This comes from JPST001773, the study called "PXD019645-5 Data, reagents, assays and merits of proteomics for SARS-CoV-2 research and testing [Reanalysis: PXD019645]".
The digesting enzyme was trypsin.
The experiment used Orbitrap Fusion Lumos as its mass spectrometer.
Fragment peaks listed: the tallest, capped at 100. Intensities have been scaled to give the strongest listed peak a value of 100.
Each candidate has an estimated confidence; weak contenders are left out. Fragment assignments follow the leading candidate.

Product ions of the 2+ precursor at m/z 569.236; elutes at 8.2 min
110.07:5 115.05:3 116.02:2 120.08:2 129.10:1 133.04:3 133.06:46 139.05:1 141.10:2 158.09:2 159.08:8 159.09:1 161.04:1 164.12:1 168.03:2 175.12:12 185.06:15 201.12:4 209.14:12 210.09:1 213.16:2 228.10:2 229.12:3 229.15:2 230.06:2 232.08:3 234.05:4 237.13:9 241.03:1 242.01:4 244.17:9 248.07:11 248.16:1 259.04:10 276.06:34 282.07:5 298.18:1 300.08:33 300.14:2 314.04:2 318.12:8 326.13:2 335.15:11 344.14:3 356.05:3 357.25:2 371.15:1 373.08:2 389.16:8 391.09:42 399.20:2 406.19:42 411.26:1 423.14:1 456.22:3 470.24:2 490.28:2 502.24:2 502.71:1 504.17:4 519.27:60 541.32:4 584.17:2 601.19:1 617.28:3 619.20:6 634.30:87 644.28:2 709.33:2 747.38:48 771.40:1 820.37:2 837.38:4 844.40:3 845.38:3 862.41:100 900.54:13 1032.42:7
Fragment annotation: 133.04: immonium C(cam); 158.09: y1-NH3; 175.12: y1; 201.12: int. DL-CO; 229.12: int. DL; 232.08: int. AC[+57.0215]; 248.07: a2; 276.06: b2; 318.12: y2-NH3; 335.15: y2; 344.14: int. DLD; 373.08: b3-H2O; 389.16: y3-NH3; 391.09: b3; 406.19: y3; 502.24: y4-NH3; 502.71: y8-H2O^2; 504.17: b4; 519.27: y4; 601.19: b5-H2O; 617.28: y5-NH3; 619.20: b5; 634.30: y5; 747.38: y6; 844.40: y7-H2O; 845.38: y7-NH3; 862.41: y7
Best hit: DC[+57.0215]DLDIAC[+57.0215]R [99%]
Mods: carbamidomethylation on C2 and carbamidomethylation on C8
Formula: C43H72N14O18S2
Monoisotopic mass: 1136.4590 Da
Explained intensity: 67%
Backbone bonds with an ion: 7 of 8
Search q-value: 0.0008
Neutral mass: 1136.457 Da